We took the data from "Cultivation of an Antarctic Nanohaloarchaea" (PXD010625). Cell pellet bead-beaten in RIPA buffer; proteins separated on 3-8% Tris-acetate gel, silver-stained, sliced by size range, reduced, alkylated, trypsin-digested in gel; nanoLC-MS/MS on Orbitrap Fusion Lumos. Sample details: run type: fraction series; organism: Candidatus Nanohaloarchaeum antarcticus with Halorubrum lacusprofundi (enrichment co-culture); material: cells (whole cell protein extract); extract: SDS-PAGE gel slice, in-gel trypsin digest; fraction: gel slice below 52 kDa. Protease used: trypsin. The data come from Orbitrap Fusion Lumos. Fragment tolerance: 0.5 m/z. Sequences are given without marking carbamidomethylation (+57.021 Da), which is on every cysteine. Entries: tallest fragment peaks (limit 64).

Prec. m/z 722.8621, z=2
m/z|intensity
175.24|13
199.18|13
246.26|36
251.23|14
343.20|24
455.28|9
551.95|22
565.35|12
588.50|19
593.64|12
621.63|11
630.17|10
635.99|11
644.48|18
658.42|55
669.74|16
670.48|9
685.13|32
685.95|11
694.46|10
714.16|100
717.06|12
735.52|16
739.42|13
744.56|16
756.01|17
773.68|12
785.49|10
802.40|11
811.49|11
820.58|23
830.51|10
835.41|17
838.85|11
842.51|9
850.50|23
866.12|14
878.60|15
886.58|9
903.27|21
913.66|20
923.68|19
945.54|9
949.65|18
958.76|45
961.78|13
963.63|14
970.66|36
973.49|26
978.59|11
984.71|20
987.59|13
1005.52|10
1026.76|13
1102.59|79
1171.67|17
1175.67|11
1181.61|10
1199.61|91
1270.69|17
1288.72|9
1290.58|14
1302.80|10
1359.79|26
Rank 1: EGRPGIEFSPEAR [high, 99%]
PTMs: none
Calculated mass: 1443.7106 Da
Mass error: -0.7 ppm
Intensity explained: 43%
Bonds covered: 9 of 12
Observed mass: 1443.710 Da
Peaks accounted for:
175.24	y1
246.26	y2
343.20	b3
455.28	y4-NH3
551.95	y10 2+
635.99	b12 2+
658.42	y12 2+
714.16	parent-H2O 2+
739.42	b7
835.41	y7
886.58	b8
945.54	a9
973.49	b9
1005.52	y9
1102.59	y10
1181.61	b11-H2O
1199.61	b11
1270.69	b12